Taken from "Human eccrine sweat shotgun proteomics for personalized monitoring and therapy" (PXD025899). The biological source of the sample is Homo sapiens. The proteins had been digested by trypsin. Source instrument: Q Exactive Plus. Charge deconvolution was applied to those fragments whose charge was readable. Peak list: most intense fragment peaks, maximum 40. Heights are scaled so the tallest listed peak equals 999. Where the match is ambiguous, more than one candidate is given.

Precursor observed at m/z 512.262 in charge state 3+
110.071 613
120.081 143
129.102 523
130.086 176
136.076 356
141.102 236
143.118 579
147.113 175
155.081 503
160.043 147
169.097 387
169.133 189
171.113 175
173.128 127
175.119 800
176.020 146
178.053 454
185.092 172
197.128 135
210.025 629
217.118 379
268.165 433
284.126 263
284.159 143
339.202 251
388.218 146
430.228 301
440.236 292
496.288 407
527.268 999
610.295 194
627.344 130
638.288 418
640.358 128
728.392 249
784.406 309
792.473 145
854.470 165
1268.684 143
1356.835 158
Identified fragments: 175.119 (y1); 440.236 (y4); 527.268 (y5); 640.358 (y6); 784.406 (y8); 638.288 (b7); 610.295 (a7); 110.071 (immonium H)
Peptide: GGDHSLAIGSISGHAR
How sure: 0.90
PTMs: none
Elemental formula: C63H103N23O22
Monoisotopic mass: 1533.7648 Da
Intensity explained: 30%
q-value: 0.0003
Protein match: Arginase-1 (ARG1, P05089)
Organism: Homo sapiens
Precursor neutral mass: 1533.764 Da
Termini: one end was not made by the enzyme
Residues whose order the peaks leave open: G1-A7, G9-S10, G13-A15